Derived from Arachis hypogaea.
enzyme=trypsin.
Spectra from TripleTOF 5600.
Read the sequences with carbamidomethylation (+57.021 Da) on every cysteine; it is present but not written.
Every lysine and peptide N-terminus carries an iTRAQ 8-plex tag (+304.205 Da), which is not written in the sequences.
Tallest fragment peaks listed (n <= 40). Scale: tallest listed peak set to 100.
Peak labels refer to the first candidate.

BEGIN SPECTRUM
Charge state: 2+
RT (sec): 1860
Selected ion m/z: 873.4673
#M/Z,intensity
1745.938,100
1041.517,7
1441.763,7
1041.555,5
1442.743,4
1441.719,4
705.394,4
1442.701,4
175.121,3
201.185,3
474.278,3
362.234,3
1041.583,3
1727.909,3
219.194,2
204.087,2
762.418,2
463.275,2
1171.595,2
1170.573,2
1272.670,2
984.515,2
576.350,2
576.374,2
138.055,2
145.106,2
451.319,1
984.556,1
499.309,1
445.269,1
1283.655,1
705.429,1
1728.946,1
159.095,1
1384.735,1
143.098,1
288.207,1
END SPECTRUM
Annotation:
y1 +R: 175.12
y2 +L: 288.21
y3 +W: 474.28
y9: 984.52
y10 +G: 1041.56
y11 +E: 1170.57
y12 +L: 1283.66
y13 +T: 1384.74
b1 +G: 362.23
b2 +T: 463.28
b3 +L: 576.37
b5 +EG: 762.42
b11: 1272.67
b2-H2O: 445.27
parent: 1745.94
Candidate: GTLEGPGGGIEWLR [firm]
Mods: only the fixed ones
Elemental formula: C71[13C]7H124N21[15N]O23
Monoisotopic mass: 1744.9415 Da
Precursor error: -12.3 ppm
Neutral mass: 1744.920 Da
Residues the ladder does not order: P6-E11